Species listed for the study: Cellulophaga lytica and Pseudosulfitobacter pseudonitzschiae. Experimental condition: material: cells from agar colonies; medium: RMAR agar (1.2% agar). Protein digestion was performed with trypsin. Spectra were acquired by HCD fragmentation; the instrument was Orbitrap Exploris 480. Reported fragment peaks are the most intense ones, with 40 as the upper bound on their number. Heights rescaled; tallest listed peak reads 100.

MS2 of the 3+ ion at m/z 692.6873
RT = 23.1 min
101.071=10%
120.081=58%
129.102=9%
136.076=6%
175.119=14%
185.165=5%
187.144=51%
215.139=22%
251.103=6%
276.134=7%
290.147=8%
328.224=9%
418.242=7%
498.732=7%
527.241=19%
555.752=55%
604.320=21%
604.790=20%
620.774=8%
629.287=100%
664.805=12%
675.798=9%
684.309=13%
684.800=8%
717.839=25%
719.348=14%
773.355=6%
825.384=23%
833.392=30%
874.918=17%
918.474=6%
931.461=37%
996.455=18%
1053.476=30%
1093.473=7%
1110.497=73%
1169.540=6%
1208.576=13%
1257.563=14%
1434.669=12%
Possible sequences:
1. TILVSQPEPKMENSPYSR, 0.90
Mods: none
Calculated monoisotopic mass: 2075.0357 Da
Precursor error: +2.1 ppm
Intensity explained: 35%
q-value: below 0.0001
Organism: Cellulophaga lytica
Peak identities: 101.071 (immonium Q), 136.076 (immonium Y), 175.119 (y1), 187.144 (a2), 215.139 (b2), 328.224 (b3), 604.320 (b11-NH3²⁺), 604.790 (y10²⁺), 717.839 (y12²⁺), 773.355 (y13-NH3²⁺), 825.384 (y14²⁺), 874.918 (y15²⁺), 931.461 (y16²⁺), 1208.576 (y10), 1434.669 (y12)
Another precursor seems to contribute: GAFGGYNDWKDR [z=2] - 276.134 (b3), 290.147 (y2), 418.242 (y3), 719.348 (y5), 833.392 (y6), 996.455 (y7), 1053.476 (y8), 1110.497 (y9), 1257.563 (y10)